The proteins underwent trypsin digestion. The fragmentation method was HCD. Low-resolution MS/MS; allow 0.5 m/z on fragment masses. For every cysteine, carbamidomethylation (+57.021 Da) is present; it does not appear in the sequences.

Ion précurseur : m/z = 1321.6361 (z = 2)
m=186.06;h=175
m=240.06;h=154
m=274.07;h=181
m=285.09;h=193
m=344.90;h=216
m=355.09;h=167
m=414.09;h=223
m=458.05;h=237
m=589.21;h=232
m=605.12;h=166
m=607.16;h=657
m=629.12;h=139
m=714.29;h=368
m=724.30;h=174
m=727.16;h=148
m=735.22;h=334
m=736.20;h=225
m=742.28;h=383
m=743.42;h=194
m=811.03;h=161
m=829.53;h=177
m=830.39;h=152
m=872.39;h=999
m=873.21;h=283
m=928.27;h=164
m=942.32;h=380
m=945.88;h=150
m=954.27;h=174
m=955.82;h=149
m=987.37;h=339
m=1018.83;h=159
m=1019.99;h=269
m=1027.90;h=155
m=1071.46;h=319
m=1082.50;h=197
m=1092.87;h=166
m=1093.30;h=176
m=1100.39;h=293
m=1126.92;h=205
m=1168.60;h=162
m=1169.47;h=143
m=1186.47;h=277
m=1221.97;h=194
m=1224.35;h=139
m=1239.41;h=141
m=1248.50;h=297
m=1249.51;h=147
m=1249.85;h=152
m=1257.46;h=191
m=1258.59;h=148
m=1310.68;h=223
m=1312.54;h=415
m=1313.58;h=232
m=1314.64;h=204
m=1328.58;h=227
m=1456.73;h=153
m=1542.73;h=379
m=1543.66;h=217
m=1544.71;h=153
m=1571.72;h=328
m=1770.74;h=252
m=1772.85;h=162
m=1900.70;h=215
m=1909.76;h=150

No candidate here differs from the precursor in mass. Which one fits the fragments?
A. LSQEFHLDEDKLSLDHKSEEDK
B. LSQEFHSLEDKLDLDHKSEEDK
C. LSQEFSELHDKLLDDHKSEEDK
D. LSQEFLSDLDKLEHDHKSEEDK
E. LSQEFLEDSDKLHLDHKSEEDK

Result: B, LSQEFHSLEDKLDLDHKSEEDK. The number of matched b and y ions is 18 for A, 26 for B, 20 for C, 13 for D and 15 for E.

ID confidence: high
Interpreted peaks: 458.05 -> b4, 589.21 -> y5-18, 605.12 -> b5, 607.16 -> y5, 714.29 -> a6 or b12(2+), 724.30 -> b6-18, 735.22 -> y6, 742.28 -> b6, 743.42 -> b6 isotope, 872.39 -> y7, 873.21 -> y7 isotope, 942.32 -> b8, 987.37 -> y8, 1071.46 -> b9, 1082.50 -> y9-18, 1093.30 -> y18(2+), 1100.39 -> y9, 1168.60 -> b10-18, 1186.47 -> b10, 1221.97 -> y20(2+), 1248.50 -> b21(2+), 1312.54 -> precursor-18(2+), 1328.58 -> y11, 1456.73 -> y12, 1542.73 -> b13, 1543.66 -> b13 isotope, 1571.72 -> y13, 1770.74 -> b15, 1900.70 -> y16